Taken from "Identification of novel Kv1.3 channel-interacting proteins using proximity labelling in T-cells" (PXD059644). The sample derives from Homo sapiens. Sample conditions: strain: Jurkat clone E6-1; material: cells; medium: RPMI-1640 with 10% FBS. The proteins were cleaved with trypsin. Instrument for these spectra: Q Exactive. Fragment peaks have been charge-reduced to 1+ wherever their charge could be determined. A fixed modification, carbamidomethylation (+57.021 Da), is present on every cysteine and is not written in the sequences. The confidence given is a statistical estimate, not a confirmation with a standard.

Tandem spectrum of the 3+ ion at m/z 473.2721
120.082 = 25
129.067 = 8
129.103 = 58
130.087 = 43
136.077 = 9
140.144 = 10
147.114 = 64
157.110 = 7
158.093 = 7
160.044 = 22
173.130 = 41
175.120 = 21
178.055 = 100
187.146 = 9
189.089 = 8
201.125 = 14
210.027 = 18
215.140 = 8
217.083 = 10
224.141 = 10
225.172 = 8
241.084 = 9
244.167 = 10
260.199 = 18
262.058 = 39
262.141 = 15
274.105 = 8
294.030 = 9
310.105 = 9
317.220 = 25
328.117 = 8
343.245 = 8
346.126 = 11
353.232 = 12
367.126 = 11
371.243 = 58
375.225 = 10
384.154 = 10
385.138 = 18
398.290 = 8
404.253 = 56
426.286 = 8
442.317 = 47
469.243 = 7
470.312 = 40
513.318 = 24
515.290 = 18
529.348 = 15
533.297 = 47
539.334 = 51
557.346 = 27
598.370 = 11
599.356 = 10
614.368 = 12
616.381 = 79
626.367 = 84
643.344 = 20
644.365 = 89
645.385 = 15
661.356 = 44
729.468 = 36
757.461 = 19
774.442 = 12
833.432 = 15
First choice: RLTVSSLQESGLK, 0.99
Mods: none | Chemical formula: C60H108N18O21 | Error: +0.6 ppm | Explained intensity: 57% | Bonds covered: 10 of 12 | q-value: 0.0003 | From protein: Filamin-A (FLNA, P21333) | Position in protein: 2334-2346 | Residues the ladder does not order: R1-T3
Fragment annotation: y1-H2O 129.103, y1-NH3 130.087, y1 147.114, int. TV-CO 173.130, int. LT-CO 187.146, int. ES-CO 189.089, int. TV 201.125, int. LT 215.140, int. ES 217.083, y2 260.199, int. ESG 274.105, y3 317.220, a3 343.245, b3-H2O 353.232, b3 371.243, y4 404.253, a4 442.317, b4 470.312, y5-H2O 515.290, a5 529.348, y5 533.297, b5-H2O 539.334, b5 557.346, b6-H2O 626.367, y6-H2O 643.344, y6 661.356, a7 729.468, b7 757.461, y7 774.442